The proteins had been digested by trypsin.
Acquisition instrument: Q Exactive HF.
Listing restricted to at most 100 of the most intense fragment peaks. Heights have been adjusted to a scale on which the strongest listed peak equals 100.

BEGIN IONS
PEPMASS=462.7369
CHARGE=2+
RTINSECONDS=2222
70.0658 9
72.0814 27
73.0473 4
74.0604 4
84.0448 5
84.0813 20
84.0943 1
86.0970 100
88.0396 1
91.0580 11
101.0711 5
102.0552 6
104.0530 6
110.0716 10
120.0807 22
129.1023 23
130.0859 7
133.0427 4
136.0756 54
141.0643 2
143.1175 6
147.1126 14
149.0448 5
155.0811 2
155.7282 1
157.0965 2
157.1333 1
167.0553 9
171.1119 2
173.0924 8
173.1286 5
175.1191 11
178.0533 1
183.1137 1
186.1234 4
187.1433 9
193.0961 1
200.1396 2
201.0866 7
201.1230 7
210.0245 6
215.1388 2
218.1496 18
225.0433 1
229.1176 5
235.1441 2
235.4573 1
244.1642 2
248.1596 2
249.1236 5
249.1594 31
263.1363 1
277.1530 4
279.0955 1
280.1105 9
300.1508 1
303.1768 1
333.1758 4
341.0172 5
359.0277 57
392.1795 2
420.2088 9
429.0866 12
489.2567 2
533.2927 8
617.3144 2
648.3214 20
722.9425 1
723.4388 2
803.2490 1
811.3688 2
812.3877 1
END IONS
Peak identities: 147.1126 = y1, 218.1496 = y2, 333.1758 = y3, 420.2088 = y4, 533.2927 = y5, 648.3214 = y6, 277.1530 = b2, 392.1795 = b3, 129.1023 = y1-H2O, 130.0859 = y1-NH3, 200.1396 = y2-H2O, 201.1230 = y2-NH3, 249.1594 = a2, 229.1176 = internal DL, 279.0955 = internal YD, 84.0813 = imm. K-NH3, 86.0970 = imm. L/I, 88.0396 = imm. D, 136.0756 = imm. Y
Putative peptide: LYDLSDAK
ID confidence: almost certain, 99%
Modifications: none | Elemental formula: C41H65N9O15 | Theoretical neutral mass: 923.4600 Da | Error: -0.8 ppm | Matched intensity: 51% | Cleavages seen: 6 of 7 | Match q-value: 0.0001 | Order not fixed by the main ion series: L1-Y2